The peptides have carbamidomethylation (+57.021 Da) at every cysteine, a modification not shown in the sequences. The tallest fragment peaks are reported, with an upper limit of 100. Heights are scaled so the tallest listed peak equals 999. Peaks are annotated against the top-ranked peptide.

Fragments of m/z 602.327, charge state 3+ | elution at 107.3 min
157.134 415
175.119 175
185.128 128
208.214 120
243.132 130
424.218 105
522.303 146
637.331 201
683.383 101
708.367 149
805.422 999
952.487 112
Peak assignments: y1+ = 175.12; y4+ = 522.30; y5+ = 637.33; y6+ = 708.37; y7+ = 805.42; y8+ = 952.49; b2+ = 185.13; b5-NH3+ = 424.22; a2+ = 157.13; int. LE = 243.13
Peptide: ALNAALEVAFPADSIFR 99%
Modifications: none
Share of listed intensity explained: 92%
Bonds covered: 7 of 16
Measured neutral mass: 1803.959 Da
Stretches of unproven order: A1-L2, N3-A9, S14-F16

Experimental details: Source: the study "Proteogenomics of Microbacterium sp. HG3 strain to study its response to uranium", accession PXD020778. Source species: Microbacterium sp. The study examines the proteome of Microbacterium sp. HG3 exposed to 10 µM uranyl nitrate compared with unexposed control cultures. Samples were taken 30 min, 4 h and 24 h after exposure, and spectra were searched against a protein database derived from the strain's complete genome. The sample: strain: HG3. Protease used: trypsin. MS/MS acquired on Q Exactive HF.